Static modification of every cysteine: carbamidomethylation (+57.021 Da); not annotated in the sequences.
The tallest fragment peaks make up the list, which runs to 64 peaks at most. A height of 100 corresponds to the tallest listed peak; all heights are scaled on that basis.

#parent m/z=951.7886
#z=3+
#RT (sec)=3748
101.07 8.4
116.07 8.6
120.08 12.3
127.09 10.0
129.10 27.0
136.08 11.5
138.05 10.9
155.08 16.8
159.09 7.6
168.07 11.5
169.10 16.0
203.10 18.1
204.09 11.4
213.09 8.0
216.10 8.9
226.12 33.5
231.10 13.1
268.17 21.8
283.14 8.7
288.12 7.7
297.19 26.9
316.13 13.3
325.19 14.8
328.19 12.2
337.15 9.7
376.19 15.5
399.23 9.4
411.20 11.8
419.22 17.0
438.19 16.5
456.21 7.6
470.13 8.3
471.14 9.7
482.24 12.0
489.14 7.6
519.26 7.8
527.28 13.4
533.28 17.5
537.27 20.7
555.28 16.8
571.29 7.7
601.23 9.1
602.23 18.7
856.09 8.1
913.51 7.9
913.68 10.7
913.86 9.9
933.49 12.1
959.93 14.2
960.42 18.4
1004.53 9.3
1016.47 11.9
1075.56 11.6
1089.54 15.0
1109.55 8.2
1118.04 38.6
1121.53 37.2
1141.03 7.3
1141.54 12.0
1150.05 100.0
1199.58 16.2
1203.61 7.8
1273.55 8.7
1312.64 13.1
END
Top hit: TEGPAVGPLISTLQSEGYM[Oxidation]SERDGSQK
Posterior probability: 90%
Modifications: oxidation on M19
Formula: C119H193N33O46S
Calculated monoisotopic mass: 2852.3498 Da
Mass error: -2.0 ppm
Stretches of unproven order: T1-E2, P4-A5, P8-L9, S11-E16, G17-D23, G24-K27
Assignments: 419.22 is y4, 1273.55 is y11, 959.93 is y17^2+, 1016.47 is y18^2+ +I, 1121.53 is y20^2+ +PL, 1150.05 is y21^2+ +G, 1199.58 is y22^2+ +V, 856.09 is y24^3+ +PA, 231.10 is b2 +TE, 288.12 is b3 +G, 456.21 is b5 +PA, 555.28 is b6 +V, 129.10 is y1-18, 1089.54 is y20-64^2+, 1118.04 is y21-64^2+, 1141.54 is y21-17^2+, 213.09 is b2-18, 438.19 is b5-18, 537.27 is b6-18, 203.10 is a2, 527.28 is a6, 226.12 is int GPA, 268.17 is int PAV, 325.19 is int GPAV, 101.07 is imm Q, 136.08 is imm Y, 960.42 is y17^2+ isotope

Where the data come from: Species: Homo sapiens. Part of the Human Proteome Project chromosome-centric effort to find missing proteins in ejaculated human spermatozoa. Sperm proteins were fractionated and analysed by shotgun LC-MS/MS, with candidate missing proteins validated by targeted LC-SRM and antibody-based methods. Sample conditions: material: ejaculated spermatozoa. The enzyme used for digestion was trypsin. Spectra were acquired by HCD fragmentation.